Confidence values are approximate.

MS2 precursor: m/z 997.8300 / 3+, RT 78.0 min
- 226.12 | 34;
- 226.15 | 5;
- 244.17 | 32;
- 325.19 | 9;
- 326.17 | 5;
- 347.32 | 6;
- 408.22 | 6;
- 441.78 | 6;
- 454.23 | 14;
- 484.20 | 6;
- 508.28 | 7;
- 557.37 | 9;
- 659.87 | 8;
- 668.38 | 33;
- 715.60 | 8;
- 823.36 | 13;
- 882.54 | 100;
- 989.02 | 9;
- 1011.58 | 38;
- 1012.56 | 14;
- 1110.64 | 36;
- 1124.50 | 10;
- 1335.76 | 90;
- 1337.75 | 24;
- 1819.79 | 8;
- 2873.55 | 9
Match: NTQGYLYTAEGAQEEPQVEPLDLSLPK selected as M+1 [weak]
Explained peaks:
y2 +PK: 244.17
y5 +LSL: 557.37
y8 +PLD: 882.54
y8^2+: 441.78
y9 +E: 1011.58
y10 +V: 1110.64
y12 +PQ: 1335.76
y12^2+: 668.38
y2-H2O: 226.15
y12-NH3^2+: 659.87
b7-NH3: 823.36
b10-NH3: 1124.50
int(PQ): 226.12
int(PQV): 325.19
int(VEP): 326.17
int(EPQV): 454.23

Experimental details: The biological material was derived from Homo sapiens. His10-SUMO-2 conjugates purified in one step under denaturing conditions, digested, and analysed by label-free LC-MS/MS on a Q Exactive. Sample details: strain: U2OS; treatment: hydroxyurea; time: 2 h; extract: His10-SUMO-2 conjugate purification (denaturing). Peptides were generated by digestion with trypsin. These are HCD spectra.